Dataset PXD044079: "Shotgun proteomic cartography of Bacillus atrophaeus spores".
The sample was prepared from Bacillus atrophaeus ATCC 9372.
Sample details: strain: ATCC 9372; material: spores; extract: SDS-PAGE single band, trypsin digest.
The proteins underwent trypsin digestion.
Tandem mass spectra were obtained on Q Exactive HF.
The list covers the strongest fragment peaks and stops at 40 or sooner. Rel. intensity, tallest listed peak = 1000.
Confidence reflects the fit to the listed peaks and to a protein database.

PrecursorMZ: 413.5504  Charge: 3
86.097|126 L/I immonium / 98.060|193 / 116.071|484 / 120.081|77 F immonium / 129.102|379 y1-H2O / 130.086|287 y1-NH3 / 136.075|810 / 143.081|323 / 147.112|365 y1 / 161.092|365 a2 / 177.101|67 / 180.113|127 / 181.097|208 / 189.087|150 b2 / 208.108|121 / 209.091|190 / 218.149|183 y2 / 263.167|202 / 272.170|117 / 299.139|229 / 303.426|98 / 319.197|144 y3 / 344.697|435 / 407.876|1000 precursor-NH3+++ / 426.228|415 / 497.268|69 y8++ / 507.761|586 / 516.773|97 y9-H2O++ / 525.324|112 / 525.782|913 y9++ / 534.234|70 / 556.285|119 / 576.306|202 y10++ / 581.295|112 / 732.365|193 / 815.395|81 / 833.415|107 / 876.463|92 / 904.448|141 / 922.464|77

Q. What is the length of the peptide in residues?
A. It has 11 residues.

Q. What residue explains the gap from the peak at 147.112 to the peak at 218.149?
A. gap=71.037; residue=alanine (A); residue mass=71.037

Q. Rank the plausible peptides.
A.
  STGFRELETAK (prob. 99%)

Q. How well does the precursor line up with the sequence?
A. The m/z should be 413.5507 in theory, so the error is -0.7 ppm.

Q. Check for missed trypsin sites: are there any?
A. 1 altogether: after R5.

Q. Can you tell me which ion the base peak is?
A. m/z 407.876 is labelled precursor-NH3+++, which refers to the whole peptide after loss of ammonia.

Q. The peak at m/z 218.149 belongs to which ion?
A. Identity of m/z 218.149: y2 - the last 2 residues (AK), charge 1+.